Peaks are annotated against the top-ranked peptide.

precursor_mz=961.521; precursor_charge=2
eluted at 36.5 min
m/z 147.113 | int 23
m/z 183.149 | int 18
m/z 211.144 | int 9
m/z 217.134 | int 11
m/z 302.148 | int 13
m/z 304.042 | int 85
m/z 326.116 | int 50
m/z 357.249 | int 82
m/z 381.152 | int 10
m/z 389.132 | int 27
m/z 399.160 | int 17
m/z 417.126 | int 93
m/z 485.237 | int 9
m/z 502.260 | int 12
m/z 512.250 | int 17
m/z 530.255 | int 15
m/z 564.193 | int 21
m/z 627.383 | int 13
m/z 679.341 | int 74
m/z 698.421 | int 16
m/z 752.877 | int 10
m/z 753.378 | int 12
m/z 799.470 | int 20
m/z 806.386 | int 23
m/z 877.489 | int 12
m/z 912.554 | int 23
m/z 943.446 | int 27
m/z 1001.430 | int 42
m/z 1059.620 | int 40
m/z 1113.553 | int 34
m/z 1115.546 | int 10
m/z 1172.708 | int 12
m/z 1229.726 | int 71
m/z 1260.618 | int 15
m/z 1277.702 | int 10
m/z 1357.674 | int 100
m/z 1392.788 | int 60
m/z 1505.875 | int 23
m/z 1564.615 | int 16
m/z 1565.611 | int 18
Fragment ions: 147.113 y1 +K | 357.249 y3 +PL | 627.383 y6 +AAQ | 698.421 y7 +A | 799.470 y8 +T | 912.554 y9 +L | 1059.620 y10 +F | 1172.708 y11 +L | 1229.726 y12 +G | 1392.788 y13 +Y | 1505.875 y14 +L | 530.255 b7 | 399.160 b6-H2O | 512.250 b7-H2O | 502.260 a7
What it could be:
#1 GGSSGALYGLFLTAAAQPLK, 0.99
Elemental formula: C88H140N22O26
Bond coverage: 11 of 19
From protein: Triokinase/FMN cyclase (TKFC, Q3LXA3)
Location: 444-463
Species: Homo sapiens
Observed mass: 1921.027 Da

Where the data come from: Species sampled: Homo sapiens. Sample details: run type: fraction series; strain: Hep3B; material: cells; health: hepatocellular carcinoma; method: Q Exactive, data-dependent LC-MS/MS; fraction: fraction 21. The fragmentation method was HCD.